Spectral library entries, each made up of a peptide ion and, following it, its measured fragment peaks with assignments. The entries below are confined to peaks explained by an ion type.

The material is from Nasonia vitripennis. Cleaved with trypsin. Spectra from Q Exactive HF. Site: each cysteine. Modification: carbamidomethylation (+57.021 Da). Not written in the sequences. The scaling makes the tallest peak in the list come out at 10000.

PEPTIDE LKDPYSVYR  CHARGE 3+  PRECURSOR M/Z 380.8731
136.076(10000) Imm-Y
524.282(9526) y4
86.097(7480) Imm-L/I
338.182(5488) y2
437.250(2998) y3
175.119(2644) y1
84.081(2510) Imm-K-NH3
321.155(1279) y2-NH3
357.213(1218) b3
454.265(865) b4
784.393(770) y6
185.092(678) internal DP-CO
213.086(657) internal DP
766.385(546) y6-H2O
244.128(508) internal KD
242.186(501) b2
Assignment confidence: 99%

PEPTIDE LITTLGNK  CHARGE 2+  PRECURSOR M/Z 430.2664
86.097(10000) Imm-L/I
199.180(7236) a2
633.353(2832) y6
129.102(1747) y1-H2O
227.175(1602) b2
74.061(1081) Imm-T
84.081(924) Imm-K-NH3
147.112(920) y1
318.177(779) y3
215.139(699) internal IT
197.129(628) internal IT-H2O
532.307(424) y5
261.156(420) y2
130.086(405) y1-NH3
Assignment confidence: 99%

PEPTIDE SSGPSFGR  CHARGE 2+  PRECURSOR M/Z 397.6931
282.150(10000) y5++
466.240(7300) y4
147.076(6440) a2
620.315(5181) y6
70.066(5151) Imm-P
175.071(4604) b2
127.086(3938) internal GP-CO
563.294(3821) y5
120.081(3408) Imm-F
379.207(2981) y3
155.081(2578) internal GP
214.082(2474) b3-H2O
157.061(2255) b2-H2O
310.660(2095) y6++
60.045(1882) a1
232.140(1726) y2
175.119(1448) y1
224.618(1069) y4-H2O++
301.656(1051) y6-H2O++
448.227(859) y4-H2O
Assignment confidence: 99%

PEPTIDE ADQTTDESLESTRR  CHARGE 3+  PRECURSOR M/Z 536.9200
647.813(10000) y11++
597.289(6615) y10++
703.332(4860) y12-NH3++
489.254(4124) y8++
711.844(3620) y12++
546.766(2837) y9++
187.071(2424) b2
175.119(2377) y1
159.076(2312) a2
424.734(1999) y7++
769.853(1500) y13++ 13C
702.837(1483) y12-H2O++
769.353(1368) y13++
480.246(1010) y8-H2O++
Assignment confidence: 99%

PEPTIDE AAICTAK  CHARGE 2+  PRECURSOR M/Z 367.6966
115.087(10000) a2
86.097(8018) Imm-L/I
129.102(7622) y1-H2O
84.081(5435) Imm-K-NH3
143.082(5386) b2
479.229(3982) y4
592.311(3186) y5
147.113(2180) y1
296.660(1884) y5++
130.086(1598) y1-NH3
173.092(1598) internal TA
319.198(1254) y3
74.061(491) Imm-T
663.349(489) y6
133.044(400) Imm-C(cam)
Assignment confidence: 99%

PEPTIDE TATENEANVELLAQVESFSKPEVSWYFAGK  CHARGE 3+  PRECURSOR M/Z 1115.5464
1183.577(10000) y10
1208.121(5859) y21++
1350.203(4194) y24++
1314.668(3804) y23++
1030.506(3142) y18++
1761.847(3005) y15
1143.597(2932) y20++
422.239(2908) y4
1257.649(2769) y22++
1471.747(2700) y26++
1398.698(2668) y12
1632.806(2607) y14
1087.052(2406) y19++
629.240(2194) b6-NH3
858.414(2124) y7
275.171(2053) y3
585.304(2003) y5
256.128(1917) b3-H2O
385.171(1906) b4-H2O
2060.013(1746) y18
1860.929(1724) y16
1311.672(1720) y11
500.198(1714) b5-NH3
274.140(1696) b3
646.265(1644) b6
930.412(1528) b9
244.092(1497) internal EN
231.097(1476) internal TE
1199.606(1453) y21-NH3++
913.393(1298) b9-NH3
1545.779(1249) y13
345.138(1225) internal TEN
Assignment confidence: 99%